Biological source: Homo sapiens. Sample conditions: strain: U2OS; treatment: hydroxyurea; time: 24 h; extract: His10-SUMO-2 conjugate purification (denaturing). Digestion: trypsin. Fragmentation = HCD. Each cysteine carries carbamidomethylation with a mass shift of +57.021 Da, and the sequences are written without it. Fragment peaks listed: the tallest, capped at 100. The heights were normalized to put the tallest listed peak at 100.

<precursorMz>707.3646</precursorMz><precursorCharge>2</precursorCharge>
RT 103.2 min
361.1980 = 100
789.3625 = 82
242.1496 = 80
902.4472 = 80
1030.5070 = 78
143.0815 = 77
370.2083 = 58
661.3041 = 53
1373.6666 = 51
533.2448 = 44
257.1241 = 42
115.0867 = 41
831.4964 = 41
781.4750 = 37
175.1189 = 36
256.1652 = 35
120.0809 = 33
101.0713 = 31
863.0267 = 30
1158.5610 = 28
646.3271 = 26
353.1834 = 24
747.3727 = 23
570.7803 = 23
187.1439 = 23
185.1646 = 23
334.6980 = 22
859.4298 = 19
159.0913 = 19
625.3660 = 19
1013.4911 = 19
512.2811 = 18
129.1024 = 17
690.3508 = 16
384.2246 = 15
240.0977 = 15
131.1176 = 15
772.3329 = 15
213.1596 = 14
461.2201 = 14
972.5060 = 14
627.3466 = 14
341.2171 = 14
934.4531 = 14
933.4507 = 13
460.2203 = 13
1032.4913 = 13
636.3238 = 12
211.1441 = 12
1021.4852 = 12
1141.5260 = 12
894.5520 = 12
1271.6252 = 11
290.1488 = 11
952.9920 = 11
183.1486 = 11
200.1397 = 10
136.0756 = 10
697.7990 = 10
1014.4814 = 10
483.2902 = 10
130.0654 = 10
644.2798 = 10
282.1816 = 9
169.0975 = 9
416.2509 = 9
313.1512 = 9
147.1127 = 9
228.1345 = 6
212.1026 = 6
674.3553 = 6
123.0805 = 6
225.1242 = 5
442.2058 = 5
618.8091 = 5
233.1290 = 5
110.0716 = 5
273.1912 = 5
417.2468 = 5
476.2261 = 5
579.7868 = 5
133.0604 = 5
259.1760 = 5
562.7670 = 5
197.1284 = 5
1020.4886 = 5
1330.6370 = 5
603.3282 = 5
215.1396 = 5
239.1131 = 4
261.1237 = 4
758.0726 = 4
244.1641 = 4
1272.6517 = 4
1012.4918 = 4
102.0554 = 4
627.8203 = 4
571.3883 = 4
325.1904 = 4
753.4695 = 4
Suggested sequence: (carb)-VLQQLQQGDWR
Assignment confidence: 99%
Alternative assignments: nothing close
Modified residues: carbamylation on the N-terminus
Elemental formula: C61H96N20O19
Theoretical neutral mass: 1412.7161 Da
From protein: BMP-2-inducible protein kinase (BMP2K, Q9NSY1)
Location: 437-447
Taxon: Homo sapiens
Fragment annotation:
175.1189,y1
361.1980,y2
476.2261,y3
533.2448,y4
661.3041,y5
789.3625,y6
902.4472,y7
1030.5070,y8
1158.5610,y9
579.7868,y9++
636.3238,y10++
143.0815,b1
256.1652,b2
384.2246,b3
512.2811,b4
625.3660,b5
644.2798,y5-NH3
772.3329,y6-NH3
1012.4918,y8-H2O
1141.5260,y9-NH3
570.7803,y9-H2O++
627.8203,y10-NH3++
115.0867,a1
242.1496,internal LQ
257.1241,internal QQ
370.2083,internal LQQ
483.2902,internal LQQL
101.0713,imm(Q)
159.0913,imm(W)